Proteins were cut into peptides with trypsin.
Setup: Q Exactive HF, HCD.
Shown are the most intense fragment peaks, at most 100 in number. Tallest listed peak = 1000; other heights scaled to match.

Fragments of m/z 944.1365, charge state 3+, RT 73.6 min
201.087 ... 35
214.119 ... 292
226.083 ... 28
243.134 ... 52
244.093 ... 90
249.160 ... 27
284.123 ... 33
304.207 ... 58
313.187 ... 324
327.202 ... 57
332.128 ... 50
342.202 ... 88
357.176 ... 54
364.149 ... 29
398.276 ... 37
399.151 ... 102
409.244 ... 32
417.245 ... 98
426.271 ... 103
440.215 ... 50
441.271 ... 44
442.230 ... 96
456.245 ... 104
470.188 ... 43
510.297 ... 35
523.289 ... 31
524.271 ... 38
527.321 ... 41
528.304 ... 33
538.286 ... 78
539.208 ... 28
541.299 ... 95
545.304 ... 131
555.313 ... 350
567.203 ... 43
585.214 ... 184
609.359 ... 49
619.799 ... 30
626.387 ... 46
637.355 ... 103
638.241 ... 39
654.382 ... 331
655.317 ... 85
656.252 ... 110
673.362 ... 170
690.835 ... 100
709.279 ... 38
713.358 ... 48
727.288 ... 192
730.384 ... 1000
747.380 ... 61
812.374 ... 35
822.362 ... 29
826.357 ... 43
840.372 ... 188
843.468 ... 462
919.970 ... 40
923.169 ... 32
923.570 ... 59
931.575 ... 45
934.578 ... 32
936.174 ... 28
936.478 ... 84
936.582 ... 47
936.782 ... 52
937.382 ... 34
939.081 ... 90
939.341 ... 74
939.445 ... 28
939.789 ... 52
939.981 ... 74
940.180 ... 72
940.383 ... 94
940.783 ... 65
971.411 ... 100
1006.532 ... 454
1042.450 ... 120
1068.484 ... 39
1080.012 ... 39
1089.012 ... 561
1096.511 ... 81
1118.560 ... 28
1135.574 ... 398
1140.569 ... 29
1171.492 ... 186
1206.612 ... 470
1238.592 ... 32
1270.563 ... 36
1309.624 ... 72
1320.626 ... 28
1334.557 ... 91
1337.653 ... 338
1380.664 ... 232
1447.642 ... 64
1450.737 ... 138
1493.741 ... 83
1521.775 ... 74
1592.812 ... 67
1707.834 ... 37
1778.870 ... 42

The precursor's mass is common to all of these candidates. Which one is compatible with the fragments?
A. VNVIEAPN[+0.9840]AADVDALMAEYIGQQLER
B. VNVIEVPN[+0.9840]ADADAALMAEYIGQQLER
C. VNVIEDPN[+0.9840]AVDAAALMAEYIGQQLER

Select B (VNVIEVPN[+0.9840]ADADAALMAEYIGQQLER). Matched b and y fragment ions: 18 for A, 24 for B and 21 for C.

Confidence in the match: 95%
Annotation: 730.384 y(6); 1089.012 y(20)²⁺; 1206.612 y(10); 843.468 y(7); 1006.532 y(8); 1135.574 y(9); 555.313 b(5); 1337.653 y(11); 654.382 b(6); 313.187 b(3); 214.119 b(2); 1380.664 b(14); 585.214 PN[+0.9840]ADAD internal; 673.362 y(5); 1450.737 y(12); 545.304 y(4); 456.245 NVIE internal; 426.271 b(4); 637.355 b(6)-NH3; 399.151 PN[+0.9840]AD internal; 417.245 y(3); 342.202 VIE internal; 1493.741 b(15); 538.286 b(5)-NH3; 1521.775 y(13); 1309.624 b(13); 1592.812 y(14); 327.202 NVI internal; 243.134 IE internal; 332.128 MAE internal; 713.358 y(6)-NH3; 626.387 a(6); 441.271 VIEV internal; 470.188 PN[+0.9840]ADA internal; 1778.870 y(16); 527.321 a(5); 1080.012 y(20)-H2O²⁺; 398.276 a(4); 1707.834 y(15); 201.087 AE internal; 284.123 PN[+0.9840]A internal; 1238.592 b(12); 409.244 b(4)-NH3; 364.149 AEY internal; 1320.626 y(11)-NH3